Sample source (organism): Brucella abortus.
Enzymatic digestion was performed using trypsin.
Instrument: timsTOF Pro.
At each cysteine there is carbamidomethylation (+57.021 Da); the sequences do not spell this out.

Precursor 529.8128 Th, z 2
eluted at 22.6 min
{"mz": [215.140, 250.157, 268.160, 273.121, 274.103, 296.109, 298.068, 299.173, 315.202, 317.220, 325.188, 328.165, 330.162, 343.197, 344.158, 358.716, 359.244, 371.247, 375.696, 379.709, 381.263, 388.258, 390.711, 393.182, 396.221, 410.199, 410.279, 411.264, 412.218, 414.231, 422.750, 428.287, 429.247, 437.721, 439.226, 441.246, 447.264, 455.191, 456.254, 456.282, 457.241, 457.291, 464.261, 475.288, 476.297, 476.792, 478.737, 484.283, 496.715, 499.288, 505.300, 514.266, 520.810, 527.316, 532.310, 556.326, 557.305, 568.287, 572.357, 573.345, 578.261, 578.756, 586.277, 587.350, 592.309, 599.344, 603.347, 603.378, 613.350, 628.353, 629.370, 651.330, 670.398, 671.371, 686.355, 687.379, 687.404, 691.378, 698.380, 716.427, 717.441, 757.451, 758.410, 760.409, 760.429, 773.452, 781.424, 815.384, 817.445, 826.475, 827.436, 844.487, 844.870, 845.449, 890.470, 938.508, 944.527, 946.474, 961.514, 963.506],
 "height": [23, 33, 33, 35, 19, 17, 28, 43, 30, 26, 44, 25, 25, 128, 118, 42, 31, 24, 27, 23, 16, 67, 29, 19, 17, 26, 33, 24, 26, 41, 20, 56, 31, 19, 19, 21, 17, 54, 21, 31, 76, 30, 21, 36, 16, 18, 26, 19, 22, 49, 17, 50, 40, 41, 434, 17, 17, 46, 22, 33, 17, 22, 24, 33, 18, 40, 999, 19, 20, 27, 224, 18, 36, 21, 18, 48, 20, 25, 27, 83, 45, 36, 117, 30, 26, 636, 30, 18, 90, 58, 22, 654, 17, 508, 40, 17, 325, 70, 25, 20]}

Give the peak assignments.
603.347 is y6 | 844.487 is y9 | 773.452 is y8 | 532.310 is y5 | 343.197 is b4 | 344.158 is internal AGSQ | 716.427 is y7 | 388.258 is y3 | 826.475 is y9-H2O | 428.287 is a5 | 325.188 is b4-H2O | 299.173 is internal GIAG | 358.716 is y7^2 | 527.316 is b6 | 414.231 is y9-NH3^2 | 520.810 is p-H2O^2 | 475.288 is y4 | 273.121 is internal GSQ | 456.282 is b5 | 781.424 is b9-H2O | 315.202 is a4 | 215.140 is b2 | 671.371 is b8 | 464.261 is y10-H2O^2 | 422.750 is y9^2

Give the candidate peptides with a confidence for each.
LTAGIAGSQIK - secure

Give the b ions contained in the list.
b2, b4, b5, b6 and b8.

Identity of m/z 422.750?
The signal at m/z 422.750 corresponds to y9^2, namely the last 9 residues (AGIAGSQIK), charge 2+.